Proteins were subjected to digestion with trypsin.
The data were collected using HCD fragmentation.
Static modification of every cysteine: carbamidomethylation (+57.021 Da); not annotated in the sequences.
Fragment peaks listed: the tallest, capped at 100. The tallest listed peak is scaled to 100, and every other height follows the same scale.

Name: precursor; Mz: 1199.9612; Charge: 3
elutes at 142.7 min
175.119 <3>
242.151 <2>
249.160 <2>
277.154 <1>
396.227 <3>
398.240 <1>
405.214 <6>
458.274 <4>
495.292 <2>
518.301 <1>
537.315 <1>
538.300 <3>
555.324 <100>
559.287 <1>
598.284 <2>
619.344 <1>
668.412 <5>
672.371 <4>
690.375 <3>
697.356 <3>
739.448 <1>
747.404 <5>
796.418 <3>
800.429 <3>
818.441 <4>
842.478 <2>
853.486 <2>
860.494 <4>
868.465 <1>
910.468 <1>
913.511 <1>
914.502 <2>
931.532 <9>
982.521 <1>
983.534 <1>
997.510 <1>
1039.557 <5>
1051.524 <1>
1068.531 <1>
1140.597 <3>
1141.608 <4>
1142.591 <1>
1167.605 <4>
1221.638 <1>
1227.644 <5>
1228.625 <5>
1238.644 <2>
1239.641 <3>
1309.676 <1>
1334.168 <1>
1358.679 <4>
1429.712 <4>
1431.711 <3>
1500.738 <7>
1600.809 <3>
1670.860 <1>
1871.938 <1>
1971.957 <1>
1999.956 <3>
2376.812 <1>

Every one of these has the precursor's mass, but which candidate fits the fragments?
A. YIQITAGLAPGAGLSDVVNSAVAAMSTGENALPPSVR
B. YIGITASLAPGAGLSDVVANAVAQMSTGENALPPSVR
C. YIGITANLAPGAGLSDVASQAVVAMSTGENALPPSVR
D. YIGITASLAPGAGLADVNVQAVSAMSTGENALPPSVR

YIQITAGLAPGAGLSDVVNSAVAAMSTGENALPPSVR (A).

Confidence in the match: 0.99
Interpreted peaks: 175.12 = y1; 242.15 = internal IQ; 249.16 = a2; 277.15 = b2; 396.23 = internal NALP; 405.21 = b3; 458.27 = y4; 518.30 = b4; 537.32 = y5-H2O; 538.30 = y5-NH3; 555.32 = y5; 619.34 = b5; 668.41 = y6; 672.37 = b6-H2O; 690.38 = b6; 739.45 = y7; 747.40 = b7; 842.48 = b8-H2O; 853.49 = y8; 860.49 = b8; 913.51 = b9-H2O; 914.50 = b9-NH3; 931.53 = b9; 982.52 = y9; 1039.56 = y10; 1140.60 = y11; 1141.61 = y11 M+1; 1221.64 = y25++; 1227.64 = y12; 1334.17 = y28++; 1358.68 = y13; 1429.71 = y14; 1500.74 = y15; 1670.86 = y17; 1871.94 = y19